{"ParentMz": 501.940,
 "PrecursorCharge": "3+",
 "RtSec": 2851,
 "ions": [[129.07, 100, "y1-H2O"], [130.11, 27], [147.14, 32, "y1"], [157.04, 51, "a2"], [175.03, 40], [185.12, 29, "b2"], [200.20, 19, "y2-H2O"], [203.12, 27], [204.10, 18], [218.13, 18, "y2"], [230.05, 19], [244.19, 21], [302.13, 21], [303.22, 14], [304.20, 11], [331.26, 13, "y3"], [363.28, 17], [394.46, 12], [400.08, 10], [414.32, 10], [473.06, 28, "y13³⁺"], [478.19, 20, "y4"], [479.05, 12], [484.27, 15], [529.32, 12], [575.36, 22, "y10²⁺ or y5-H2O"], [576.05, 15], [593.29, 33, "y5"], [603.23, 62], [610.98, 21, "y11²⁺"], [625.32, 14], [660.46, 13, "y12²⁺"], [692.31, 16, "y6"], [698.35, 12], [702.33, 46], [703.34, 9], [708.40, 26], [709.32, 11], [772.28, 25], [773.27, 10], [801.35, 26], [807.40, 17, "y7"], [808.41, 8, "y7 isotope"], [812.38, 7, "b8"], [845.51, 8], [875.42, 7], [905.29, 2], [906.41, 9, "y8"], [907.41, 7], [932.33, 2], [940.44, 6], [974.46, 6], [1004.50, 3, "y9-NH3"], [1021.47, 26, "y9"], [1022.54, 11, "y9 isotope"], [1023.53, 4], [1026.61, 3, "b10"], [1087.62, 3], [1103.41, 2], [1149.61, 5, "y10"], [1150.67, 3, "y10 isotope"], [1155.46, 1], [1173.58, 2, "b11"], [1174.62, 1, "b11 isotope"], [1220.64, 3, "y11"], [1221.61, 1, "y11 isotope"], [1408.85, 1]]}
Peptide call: SPVAKDVDVDFLAK 99%
Mods: none
Elemental formula: C68H110N16O22
Theoretical neutral mass: 1502.7981 Da
Backbone bonds with an ion: 13 of 13
Precursor neutral mass: 1502.798 Da
Order not fixed by the main ion series: none

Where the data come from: Origin (species): Xenopus laevis. Sample details: material: egg extract; extract: biotinylated H3.3 N-terminal tail peptide pull-down, streptavidin beads. The proteins had been digested by trypsin. Fragmentation was carried out by HCD, with Orbitrap Fusion as the instrument. Fragments were measured at unit resolution, so match them within 0.5 m/z.